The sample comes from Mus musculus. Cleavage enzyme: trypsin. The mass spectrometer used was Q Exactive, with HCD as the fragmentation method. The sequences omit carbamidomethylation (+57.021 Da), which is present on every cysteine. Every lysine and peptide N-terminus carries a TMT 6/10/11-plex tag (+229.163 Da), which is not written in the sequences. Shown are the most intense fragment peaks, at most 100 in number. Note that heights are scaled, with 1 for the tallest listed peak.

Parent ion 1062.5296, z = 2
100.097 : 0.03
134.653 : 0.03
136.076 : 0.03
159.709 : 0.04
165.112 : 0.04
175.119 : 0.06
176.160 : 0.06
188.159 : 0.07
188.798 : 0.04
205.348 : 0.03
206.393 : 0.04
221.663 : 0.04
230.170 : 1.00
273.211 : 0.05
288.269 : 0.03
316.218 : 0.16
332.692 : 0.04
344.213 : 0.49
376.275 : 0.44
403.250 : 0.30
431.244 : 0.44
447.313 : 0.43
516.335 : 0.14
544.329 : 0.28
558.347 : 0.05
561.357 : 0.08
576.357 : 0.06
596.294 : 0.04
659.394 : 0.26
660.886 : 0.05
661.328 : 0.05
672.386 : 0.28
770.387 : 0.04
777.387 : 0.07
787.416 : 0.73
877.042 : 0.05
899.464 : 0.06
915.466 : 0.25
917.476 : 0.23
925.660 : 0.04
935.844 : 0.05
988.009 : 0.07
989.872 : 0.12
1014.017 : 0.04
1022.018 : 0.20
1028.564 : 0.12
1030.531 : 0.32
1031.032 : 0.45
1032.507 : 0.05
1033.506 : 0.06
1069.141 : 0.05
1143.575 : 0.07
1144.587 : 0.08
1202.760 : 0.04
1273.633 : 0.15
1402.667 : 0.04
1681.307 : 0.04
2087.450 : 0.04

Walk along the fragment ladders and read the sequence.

From precursor m/z 1062.5296 and charge 2+, the neutral mass comes to 2123.045 Da.

y-ion series, C-terminus onward, starting at 19.018 (water plus a proton):
y1 376.275: +357.257 = K(+229.16)
y2 447.313: +71.038 = A
y3 576.357: +129.044 = E
Whole peptide (MH+) minus the last y ion: 1547.69 = an unassigned stretch

b series from the N-terminal end, starting value H+ (1.007):
b1 344.213: +343.206 = N with the terminal +229.16
b2 431.244: +87.031 = S
b3 544.329: +113.085 = L/I
b4 672.386: +128.057 = Q
b5 787.416: +115.030 = D
b6 915.466: +128.050 = Q
b7 1028.564: +113.098 = L/I
b8 1143.575: +115.011 = D

Across the two ladders, b 1143.575 to the complement of y 576.357: 405.13 = an unassigned stretch

From these steps alone: NSLQDQLD(405.13 Da)EAK. Read L as L or I.

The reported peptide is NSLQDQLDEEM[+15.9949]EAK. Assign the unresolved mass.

EEM[+15.9949] accounts for the 405.13 gap (calc. 405.121).
Its calculated mass is 2123.046 Da, and the precursor gives 2123.045.

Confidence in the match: 99%
Labelled peaks: 376.28 y1, 447.31 y2, 576.36 y3, 344.21 b1, 431.24 b2, 544.33 b3, 672.39 b4, 787.42 b5, 915.47 b6, 1028.56 b7, 1143.58 b8, 558.35 y3-18, 659.39 y4-64, 917.48 y6-64, 1032.51 y7-64, 596.29 y8-18^2, 770.39 b5-17, 316.22 a1, 403.25 a2, 516.34 a3, 1030.53 precursor-64^2, 230.17 cleaved tag, 1031.03 precursor-64^2 isotope, 1033.51 y7-64 isotope, 1144.59 b8 isotope